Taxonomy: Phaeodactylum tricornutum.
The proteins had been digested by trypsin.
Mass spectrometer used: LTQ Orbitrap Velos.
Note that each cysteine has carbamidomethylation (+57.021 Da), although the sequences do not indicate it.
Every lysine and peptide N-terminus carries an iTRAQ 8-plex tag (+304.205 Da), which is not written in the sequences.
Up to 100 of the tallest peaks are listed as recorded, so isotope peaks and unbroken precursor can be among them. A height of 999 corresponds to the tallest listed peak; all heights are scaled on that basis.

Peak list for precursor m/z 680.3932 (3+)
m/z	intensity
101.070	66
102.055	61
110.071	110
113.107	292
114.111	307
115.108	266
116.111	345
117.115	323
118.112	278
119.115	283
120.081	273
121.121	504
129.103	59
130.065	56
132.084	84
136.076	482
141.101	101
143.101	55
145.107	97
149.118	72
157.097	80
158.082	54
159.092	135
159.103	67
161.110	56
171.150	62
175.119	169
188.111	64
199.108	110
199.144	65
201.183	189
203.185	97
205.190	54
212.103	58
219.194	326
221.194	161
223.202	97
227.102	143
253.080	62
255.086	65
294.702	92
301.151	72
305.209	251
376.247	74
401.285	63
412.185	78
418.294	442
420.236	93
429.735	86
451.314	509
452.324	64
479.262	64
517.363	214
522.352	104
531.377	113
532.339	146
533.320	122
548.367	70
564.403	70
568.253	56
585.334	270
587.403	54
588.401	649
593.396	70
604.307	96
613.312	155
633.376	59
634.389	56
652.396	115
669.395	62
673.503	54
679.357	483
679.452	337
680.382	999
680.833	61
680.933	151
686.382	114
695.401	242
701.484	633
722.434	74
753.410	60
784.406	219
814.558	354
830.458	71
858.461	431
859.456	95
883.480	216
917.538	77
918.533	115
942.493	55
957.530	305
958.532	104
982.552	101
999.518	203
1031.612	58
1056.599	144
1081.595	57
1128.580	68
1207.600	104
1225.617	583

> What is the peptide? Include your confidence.
LVALLPEGQQTPEALR, almost certain

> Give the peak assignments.
b3	588.401
b4	701.484
y11	1225.617
tag reporter	121.121
b1	418.294
b5	814.558
tag reporter	116.111
tag reporter	117.115
tag reporter	114.111
tag reporter	113.107
tag reporter	119.115
tag reporter	118.112
y5	585.334
tag reporter	115.108
b2	517.363
y9	999.518
y1	175.119
y11++	613.312
y6	686.382
y11-H2O	1207.600
y11-H2O++	604.307
internal-PEGQ	412.185
imm Q	101.070
imm E	102.055
y14-NH3++	753.410
y8	942.493

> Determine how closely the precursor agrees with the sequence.
The deviation from the calculated m/z of 680.3983 is -7.4 ppm.

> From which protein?
RPN13 DEUBAD domain-containing protein (PTTT1_LOCUS34439, A0A8J9SR81), residues 287 to 302.

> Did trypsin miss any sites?
None present.